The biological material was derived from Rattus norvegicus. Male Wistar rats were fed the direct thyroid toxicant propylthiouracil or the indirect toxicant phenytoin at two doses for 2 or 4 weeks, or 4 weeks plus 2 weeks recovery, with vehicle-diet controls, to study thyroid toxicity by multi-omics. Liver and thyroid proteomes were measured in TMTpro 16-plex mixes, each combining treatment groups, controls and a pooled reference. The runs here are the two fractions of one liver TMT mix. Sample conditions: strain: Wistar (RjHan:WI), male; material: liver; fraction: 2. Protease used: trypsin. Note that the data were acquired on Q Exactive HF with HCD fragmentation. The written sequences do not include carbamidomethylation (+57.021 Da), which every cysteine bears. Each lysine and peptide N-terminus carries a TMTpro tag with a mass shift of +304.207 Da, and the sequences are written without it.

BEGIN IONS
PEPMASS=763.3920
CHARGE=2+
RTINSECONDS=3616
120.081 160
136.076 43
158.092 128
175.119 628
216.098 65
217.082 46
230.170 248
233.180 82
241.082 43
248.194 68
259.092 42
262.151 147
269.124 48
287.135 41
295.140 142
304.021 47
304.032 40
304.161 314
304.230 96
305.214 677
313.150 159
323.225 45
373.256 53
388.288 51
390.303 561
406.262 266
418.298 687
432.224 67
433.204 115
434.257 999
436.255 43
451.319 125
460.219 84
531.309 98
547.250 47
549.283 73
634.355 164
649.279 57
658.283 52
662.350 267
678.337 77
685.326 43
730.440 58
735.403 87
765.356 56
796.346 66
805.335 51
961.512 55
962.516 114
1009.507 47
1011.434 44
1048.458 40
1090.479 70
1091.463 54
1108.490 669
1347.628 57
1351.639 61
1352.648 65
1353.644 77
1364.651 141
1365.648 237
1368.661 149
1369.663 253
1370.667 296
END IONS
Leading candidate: IPSQFSEEER
Conf.: 0.99
Other possibilities: nothing close
Modifications: only the fixed ones
Formula: C60[13C]7H105N15[15N]2O23
Theoretical neutral mass: 1524.7745 Da
Protein: N-fatty-acyl-amino acid synthase/hydrolase PM20D1 (Pm20d1, A6IC31)
Species: Rattus norvegicus
Observed mass: 1524.769 Da
Order not fixed by the main ion series: S3-Q4, S6-E7
Assignments: 120.081 [immonium F], 158.092 [y1-17], 175.119 [y1], 287.135 [y2-17], 295.140 [internal PSQ-18], 304.161 [y2], 305.214 [cleaved tag], 313.150 [internal PSQ], 390.303 [a1], 418.298 [b1], 433.204 [y3], 460.219 [internal PSQF], 547.250 [internal PSQFS], 649.279 [y5], 730.440 [b4], 796.346 [y6], 1011.434 [y8], 1090.479 [y9-18], 1091.463 [y9-17], 1108.490 [y9]